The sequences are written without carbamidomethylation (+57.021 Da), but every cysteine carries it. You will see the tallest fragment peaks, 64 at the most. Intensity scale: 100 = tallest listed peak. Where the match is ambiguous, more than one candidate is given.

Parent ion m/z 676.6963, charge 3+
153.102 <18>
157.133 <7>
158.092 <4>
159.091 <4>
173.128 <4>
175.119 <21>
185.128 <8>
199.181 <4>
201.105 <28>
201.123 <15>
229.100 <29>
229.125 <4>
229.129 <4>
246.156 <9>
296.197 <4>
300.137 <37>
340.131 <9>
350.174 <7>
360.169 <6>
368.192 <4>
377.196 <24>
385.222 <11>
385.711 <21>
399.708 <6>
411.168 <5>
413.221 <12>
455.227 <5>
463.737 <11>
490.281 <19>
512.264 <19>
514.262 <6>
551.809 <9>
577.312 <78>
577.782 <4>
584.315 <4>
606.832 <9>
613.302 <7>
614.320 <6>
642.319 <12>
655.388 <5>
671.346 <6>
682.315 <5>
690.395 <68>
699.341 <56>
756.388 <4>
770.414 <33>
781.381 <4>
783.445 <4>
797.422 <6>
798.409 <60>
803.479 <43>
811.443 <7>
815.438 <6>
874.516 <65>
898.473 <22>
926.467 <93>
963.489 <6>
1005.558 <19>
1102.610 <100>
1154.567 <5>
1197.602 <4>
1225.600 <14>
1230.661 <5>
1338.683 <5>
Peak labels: y10 1102.610, b8 926.467, y5 577.312, y6 690.395, y8 874.516, b7 798.409, b6 699.341, y7 803.479, PMA internal 300.137, a7 770.414, PM internal 229.100, PM-CO internal 201.105, y3 377.196, a8 898.473, y1 175.119, y9 1005.558, y4 490.281, b9++ 512.264, a2 201.123, b11 1225.600, PMAL internal 413.221, b5 642.319, b3 385.222, b8++ 463.737, y2 246.156, y10++ 551.809, y11-H2O++ 606.832, AL internal 185.128, b11++ 613.302, b6++ 350.174, AL-CO internal 157.133, b4 514.262, a6 671.346, y3-NH3 360.169, b7++ 399.708, b6-NH3 682.315, b8-NH3++ 455.227, y11 1230.661, b12 1338.683, b10 1154.567, b7-NH3 781.381, b3-NH3 368.192, b10++ 577.782, a11 1197.602, y1-NH3 158.092, y2-NH3 229.129
First choice: DLREQGVQPMALLSLMAR, probability 99%
Modified residues: none; Intensity explained: 89%; Bonds covered: 15 of 17; Measured neutral mass: 2027.067 Da; Residues the ladder does not order: D1-R3

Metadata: The study's record names Alteromonas macleodii and Ruegeria pomeroyi DSS-3. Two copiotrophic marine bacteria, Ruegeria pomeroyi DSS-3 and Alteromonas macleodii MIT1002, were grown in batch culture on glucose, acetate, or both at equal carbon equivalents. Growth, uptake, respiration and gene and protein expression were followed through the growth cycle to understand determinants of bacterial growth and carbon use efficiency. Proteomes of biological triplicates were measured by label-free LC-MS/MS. Sample details: strain: DSS-3; material: cells; medium: glucose + acetate. Proteolysis: trypsin. The mass spectrometer used for acquisition was Orbitrap Fusion.